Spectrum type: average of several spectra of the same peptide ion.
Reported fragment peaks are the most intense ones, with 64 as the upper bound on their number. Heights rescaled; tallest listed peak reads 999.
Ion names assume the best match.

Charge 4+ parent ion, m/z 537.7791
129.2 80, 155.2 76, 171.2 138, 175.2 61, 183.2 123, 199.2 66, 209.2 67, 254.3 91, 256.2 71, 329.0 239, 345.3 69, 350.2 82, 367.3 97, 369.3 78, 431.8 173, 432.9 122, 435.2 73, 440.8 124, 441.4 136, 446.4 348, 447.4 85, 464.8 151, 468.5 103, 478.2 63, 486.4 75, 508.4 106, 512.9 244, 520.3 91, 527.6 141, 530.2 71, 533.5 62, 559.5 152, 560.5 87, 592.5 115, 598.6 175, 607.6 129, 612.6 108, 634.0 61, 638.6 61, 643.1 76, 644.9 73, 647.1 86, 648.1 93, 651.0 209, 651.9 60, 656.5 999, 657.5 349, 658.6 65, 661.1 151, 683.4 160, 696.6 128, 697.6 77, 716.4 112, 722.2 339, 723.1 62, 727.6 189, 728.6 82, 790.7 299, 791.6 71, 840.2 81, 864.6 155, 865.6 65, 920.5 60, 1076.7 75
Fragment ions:
656.5 → y6
657.5 → y6 isotope
446.4 → y4
722.2 → y14 2+
790.7 → y15 2+
329.0 → y6 2+
651.0 → y19 3+
727.6 → y7
683.4 → y20 3+
864.6 → y8
559.5 → y5
171.2 → a2
607.6 → y11 2+
468.5 → b10 2+
447.4 → y4 isotope
728.6 → y7 isotope
840.2 → y16 2+
643.1 → b13 2+
1076.7 → y10
256.2 → b3
345.3 → y3
199.2 → b2
865.6 → y8 isotope
533.5 → p-H2O 4+
638.6 → y6-H2O
175.2 → y1
Best candidate: TPGTLVHGGDHPDHAPITIGR [firm, 99%]
Matched intensity: 55%

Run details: The sample originates from Zea mays. Fragmentation method: HCD. Low-resolution MS/MS; allow 0.5 m/z on fragment masses.